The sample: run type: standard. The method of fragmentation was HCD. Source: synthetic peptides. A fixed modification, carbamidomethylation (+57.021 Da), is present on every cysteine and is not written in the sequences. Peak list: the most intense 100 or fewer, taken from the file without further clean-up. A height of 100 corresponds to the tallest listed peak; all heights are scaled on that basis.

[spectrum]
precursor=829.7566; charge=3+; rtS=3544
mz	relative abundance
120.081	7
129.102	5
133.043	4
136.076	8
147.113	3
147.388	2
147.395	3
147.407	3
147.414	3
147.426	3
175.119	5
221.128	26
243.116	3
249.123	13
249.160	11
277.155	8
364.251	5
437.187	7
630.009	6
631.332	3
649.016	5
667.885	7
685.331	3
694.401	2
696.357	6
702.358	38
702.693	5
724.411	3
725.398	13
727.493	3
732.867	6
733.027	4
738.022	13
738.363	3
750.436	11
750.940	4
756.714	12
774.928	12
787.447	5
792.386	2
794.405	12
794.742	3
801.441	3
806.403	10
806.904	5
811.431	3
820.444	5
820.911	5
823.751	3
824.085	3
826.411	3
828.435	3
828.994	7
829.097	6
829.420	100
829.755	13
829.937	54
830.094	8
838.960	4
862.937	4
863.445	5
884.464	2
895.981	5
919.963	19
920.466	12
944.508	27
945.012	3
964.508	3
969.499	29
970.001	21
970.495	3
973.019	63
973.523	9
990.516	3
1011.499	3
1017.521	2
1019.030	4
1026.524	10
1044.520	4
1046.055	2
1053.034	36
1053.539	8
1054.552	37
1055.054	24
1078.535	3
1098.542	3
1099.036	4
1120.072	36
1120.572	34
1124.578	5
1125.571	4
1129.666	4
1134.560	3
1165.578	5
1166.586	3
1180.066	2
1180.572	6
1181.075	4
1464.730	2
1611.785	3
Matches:
  TFMGIVNLFGLETKTCWNVTR	0.99
Elemental formula: C112H175N29O31S2; Theoretical neutral mass: 2486.2450 Da; Intensity explained: 35%; Precursor neutral mass: 2486.248 Da; Order taken from the database: T1-F2, G10-E12, T13-T20
Ion assignments: y1 at 175.119 | y9 at 1165.578 | y12 at 1464.730 | y12^2 at 732.867 | y13 at 1611.785 | y13^2 at 806.403 | y14^2 at 862.937 | y15^2 at 919.963 | y16^2 at 969.499 | y18^2 at 1054.552 | y19^2 at 1120.072 | b2 at 249.123 | b4 at 437.187 | y17-NH3^2 at 1017.521 | b6-H2O at 631.332 | a2 at 221.128 | p-H2O^3 at 823.751 | p^3 at 829.755 | imm F at 120.081 | imm C(cam) at 133.043 | y13^2+i at 806.904 | p-H2O^3+i at 824.085 | p^3+i at 830.094 | y14^2+i at 863.445 | y15^2+i at 920.466 | y16^2+i at 970.001 | y16^2+2i at 970.495 | y18^2+i at 1055.054 | y19^2+i at 1120.572 | y9+i at 1166.586